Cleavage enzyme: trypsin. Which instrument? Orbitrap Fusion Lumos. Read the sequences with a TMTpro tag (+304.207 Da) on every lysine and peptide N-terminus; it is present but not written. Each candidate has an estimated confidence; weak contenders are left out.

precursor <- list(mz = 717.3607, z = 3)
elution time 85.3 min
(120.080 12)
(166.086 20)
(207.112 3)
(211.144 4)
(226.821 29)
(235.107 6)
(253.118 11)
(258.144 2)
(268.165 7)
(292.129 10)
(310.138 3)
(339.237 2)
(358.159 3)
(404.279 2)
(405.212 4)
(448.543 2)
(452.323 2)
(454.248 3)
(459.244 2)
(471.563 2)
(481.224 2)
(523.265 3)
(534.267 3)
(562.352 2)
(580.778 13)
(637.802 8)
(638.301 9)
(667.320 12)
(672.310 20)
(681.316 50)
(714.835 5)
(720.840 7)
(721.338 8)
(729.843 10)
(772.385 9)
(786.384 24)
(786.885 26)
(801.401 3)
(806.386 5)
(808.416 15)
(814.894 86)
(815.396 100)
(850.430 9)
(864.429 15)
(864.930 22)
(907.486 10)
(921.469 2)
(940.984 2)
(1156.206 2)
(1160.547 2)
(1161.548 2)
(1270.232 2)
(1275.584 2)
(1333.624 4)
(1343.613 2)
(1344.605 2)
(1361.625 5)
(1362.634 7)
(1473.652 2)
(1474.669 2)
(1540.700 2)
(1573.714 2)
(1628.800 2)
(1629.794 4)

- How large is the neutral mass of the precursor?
  2149.060 Da = 3 × (m/z − 1.00728).

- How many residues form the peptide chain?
  The peptide is 16 residues long.

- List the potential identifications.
  YRYEEDNSPLGVIGSF
Match probability: 0.99

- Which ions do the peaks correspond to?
  120.080 [imm. F]; 166.086 [y1]; 211.144 [internal PL]; 235.107 [y2-H2O]; 253.118 [y2]; 258.144 [internal IGS]; 268.165 [internal PLG]; 292.129 [y3-H2O]; 310.138 [y3]; 405.212 [y4-H2O]; 523.265 [b5^2]; 580.778 [b6^2]; 637.802 [b7^2]; 638.301 [b7^2+i]; 672.310 [b8-H2O^2]; 681.316 [b8^2]; 720.840 [b9-H2O^2]; 721.338 [b9-H2O^2+i]; 729.843 [b9^2]; 786.384 [b10^2]; 786.885 [b10^2+i]; 806.386 [b11-NH3^2]; 814.894 [b11^2]; 815.396 [b11^2+i]; 864.429 [b12^2]; 864.930 [b12^2+i]; 1160.547 [b6]; 1161.548 [b6+i]; 1333.624 [a8]; 1343.613 [b8-H2O]; 1344.605 [b8-NH3]; 1361.625 [b8]; 1362.634 [b8+i]

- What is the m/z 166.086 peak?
  At m/z 166.086 the ion is y1, which denotes the last residue (F), charge 1+.